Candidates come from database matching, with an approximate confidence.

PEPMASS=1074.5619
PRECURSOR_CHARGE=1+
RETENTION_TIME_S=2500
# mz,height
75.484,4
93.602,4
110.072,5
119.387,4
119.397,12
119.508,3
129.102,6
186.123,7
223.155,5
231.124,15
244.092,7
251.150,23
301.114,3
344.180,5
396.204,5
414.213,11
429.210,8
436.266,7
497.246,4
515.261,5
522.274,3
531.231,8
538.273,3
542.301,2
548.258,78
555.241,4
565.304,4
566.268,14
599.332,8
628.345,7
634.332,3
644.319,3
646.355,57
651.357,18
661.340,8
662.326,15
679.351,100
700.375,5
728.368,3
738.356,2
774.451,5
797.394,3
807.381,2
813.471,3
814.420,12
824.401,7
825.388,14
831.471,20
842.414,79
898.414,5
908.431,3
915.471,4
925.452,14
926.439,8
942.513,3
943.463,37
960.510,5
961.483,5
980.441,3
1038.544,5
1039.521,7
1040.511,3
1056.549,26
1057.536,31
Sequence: NEGKHLYTL - 0.99
Mods: none
Formula: C48H75N13O15
Monoisotopic mass: 1073.5506 Da
Precursor mass error: +3.8 ppm
Intensity explained: 81%
Bond coverage: 8 of 8
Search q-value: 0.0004
Protein match: Small ribosomal subunit protein RACK1 (RACK1, P63244)
Residues the ladder does not order: none
Assigned peaks: y5 at 646.355; y6 at 774.451; y7 at 831.471; y8 at 960.510; b2 at 244.092; b3 at 301.114; b4 at 429.210; b5 at 566.268; b6 at 679.351; b7 at 842.414; b8 at 943.463; y5-H2O at 628.345; b5-H2O at 548.258; b6-H2O at 661.340; b6-NH3 at 662.326; b7-H2O at 824.401; b7-NH3 at 825.388; b8-H2O at 925.452; b8-NH3 at 926.439; a5 at 538.273; a6 at 651.357; a7 at 814.420; a8 at 915.471; precursor-H2O at 1056.549; precursor-NH3 at 1057.536; int GK at 186.123; int HL-CO at 223.155; int HL at 251.150; int HLY at 414.213; int GKHL at 436.266; int HLYT at 515.261; Imm-H at 110.072

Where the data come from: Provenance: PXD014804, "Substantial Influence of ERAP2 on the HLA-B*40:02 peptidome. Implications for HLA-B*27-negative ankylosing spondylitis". organism=Homo sapiens. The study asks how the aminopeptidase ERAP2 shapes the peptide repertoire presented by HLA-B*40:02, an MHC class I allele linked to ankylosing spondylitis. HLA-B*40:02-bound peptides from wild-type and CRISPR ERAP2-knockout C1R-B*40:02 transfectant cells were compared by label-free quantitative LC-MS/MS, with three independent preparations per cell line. Recorded for this sample: strain: HMy2.C1R transfected with HLA-B*40:02; material: B lymphoblastoid cells; extract: HLA class I-bound peptides (W6/32 immunoaffinity, acid elution). No protease was added before measurement. Precursors were fragmented using HCD; instrument: Q Exactive.